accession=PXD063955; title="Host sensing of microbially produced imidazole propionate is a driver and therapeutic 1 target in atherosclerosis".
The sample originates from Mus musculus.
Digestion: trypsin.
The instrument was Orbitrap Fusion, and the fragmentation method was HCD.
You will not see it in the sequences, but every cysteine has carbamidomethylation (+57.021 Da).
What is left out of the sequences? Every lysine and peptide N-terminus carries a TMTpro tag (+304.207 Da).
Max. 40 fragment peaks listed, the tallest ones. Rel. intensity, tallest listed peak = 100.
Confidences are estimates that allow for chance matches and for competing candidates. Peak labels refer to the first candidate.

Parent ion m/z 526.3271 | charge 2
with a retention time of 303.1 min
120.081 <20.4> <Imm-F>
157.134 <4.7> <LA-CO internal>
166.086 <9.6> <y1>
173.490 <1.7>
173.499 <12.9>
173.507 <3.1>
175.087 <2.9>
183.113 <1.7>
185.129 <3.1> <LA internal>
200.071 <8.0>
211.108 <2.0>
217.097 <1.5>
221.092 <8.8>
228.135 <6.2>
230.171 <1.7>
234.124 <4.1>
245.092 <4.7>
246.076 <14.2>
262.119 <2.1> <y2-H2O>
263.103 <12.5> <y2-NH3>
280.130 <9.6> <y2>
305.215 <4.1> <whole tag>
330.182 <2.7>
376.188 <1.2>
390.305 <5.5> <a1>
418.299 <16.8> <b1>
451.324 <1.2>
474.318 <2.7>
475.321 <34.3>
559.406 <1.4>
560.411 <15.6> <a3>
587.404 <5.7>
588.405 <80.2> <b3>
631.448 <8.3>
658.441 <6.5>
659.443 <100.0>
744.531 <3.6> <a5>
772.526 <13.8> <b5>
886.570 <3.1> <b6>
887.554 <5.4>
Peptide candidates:
* IAVLANF (possible)
Precursor neutral mass: 1050.640 Da